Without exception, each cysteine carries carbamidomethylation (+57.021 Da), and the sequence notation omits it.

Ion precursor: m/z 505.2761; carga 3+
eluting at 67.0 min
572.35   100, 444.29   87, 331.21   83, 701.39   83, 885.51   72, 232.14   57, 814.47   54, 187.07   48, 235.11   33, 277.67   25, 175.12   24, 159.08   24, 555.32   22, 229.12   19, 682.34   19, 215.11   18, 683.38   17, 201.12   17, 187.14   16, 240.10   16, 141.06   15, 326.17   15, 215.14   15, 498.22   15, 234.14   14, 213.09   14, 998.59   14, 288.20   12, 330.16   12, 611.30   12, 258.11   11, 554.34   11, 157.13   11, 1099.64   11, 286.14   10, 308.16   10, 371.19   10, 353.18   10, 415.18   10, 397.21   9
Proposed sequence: GEVETIALEQLVGR (prob. 0.99)
Formula: C65H112N18O23
Calculated monoisotopic mass: 1512.8148 Da
Intensity explained: 84%
Cleavages seen: 12 of 13
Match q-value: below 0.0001
Order taken from the database: G1-E2
Peak annotations: 159.08 -> a(2)+ | 175.12 -> y(1)+ | 187.07 -> b(2)+ | 187.14 -> int. TI-CO | 201.12 -> int. EV-CO | 215.11 -> y(2)-NH3+ | 215.14 -> int. TI | 229.12 -> int. EV | 232.14 -> y(2)+ | 240.10 -> int. EQ-H2O | 258.11 -> int. EQ | 286.14 -> b(3)+ | 330.16 -> int. VET | 331.21 -> y(3)+ | 353.18 -> int. LEQ-H2O | 371.19 -> int. LEQ | 415.18 -> b(4)+ | 444.29 -> y(4)+ | 498.22 -> b(5)-H2O+ | 555.32 -> y(5)-NH3+ | 572.35 -> y(5)+ | 611.30 -> b(6)-H2O+ | 682.34 -> b(7)-H2O+ | 683.38 -> y(6)-H2O+ | 701.39 -> y(6)+ | 814.47 -> y(7)+ | 885.51 -> y(8)+ | 998.59 -> y(9)+ | 1099.64 -> y(10)+

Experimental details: The proteins had been digested by trypsin. Fragmentation was carried out by HCD, with Orbitrap Fusion Lumos as the instrument.